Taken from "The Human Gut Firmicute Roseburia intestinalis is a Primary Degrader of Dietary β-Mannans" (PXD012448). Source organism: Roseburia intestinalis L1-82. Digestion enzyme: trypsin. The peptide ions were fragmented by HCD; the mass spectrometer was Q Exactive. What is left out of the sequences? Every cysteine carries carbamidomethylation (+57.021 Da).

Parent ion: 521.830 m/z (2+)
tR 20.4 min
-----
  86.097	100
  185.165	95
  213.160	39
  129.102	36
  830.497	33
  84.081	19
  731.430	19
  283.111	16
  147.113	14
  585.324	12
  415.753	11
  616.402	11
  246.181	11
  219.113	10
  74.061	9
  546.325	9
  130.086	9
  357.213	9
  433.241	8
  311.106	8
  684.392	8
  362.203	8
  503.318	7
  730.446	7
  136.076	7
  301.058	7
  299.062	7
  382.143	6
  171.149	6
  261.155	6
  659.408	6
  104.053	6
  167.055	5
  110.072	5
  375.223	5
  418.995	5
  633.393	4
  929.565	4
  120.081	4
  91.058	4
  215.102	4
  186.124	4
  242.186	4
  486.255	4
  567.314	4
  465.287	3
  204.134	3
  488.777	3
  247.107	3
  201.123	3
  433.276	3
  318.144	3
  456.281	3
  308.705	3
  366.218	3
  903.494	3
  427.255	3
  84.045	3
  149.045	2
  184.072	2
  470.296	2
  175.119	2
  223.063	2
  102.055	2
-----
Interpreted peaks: 147.113 -> y1, 246.181 -> y2, 375.223 -> y3, 503.318 -> y4, 616.402 -> y5, 308.705 -> y5²⁺, 731.430 -> y6, 366.218 -> y6²⁺, 830.497 -> y7, 415.753 -> y7²⁺, 929.565 -> y8, 465.287 -> y8²⁺, 213.160 -> b2, 427.255 -> b4, 129.102 -> y1-H2O, 130.086 -> y1-NH3, 357.213 -> y3-H2O, 456.281 -> y8-H2O²⁺, 185.165 -> a2, 215.102 -> internal VD, 242.186 -> internal IK, 470.296 -> internal IKEV, 486.255 -> internal DIKE, 84.045 -> imm. E-H2O, 84.081 -> imm. K-NH3, 86.097 -> imm. L/I, 102.055 -> imm. E
Candidate: LVVDIKEVK - very high, 99%
Mods: none; Molecular formula: C48H87N11O14; Explained intensity: 68%; Bond coverage: 8 of 8; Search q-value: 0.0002; Species: Roseburia intestinalis; Neutral mass: 1041.645 Da; Order not fixed by the main ion series: none
Probably co-isolated: M[Oxidation]YAIIATGGK, charge 2, m/z 520.78; its peaks: 204.134 -> y2, 261.155 -> y3, 311.106 -> b2, 362.203 -> y4, 382.143 -> b3, 433.241 -> y5, 546.325 -> y6, 659.408 -> y7, 730.446 -> y8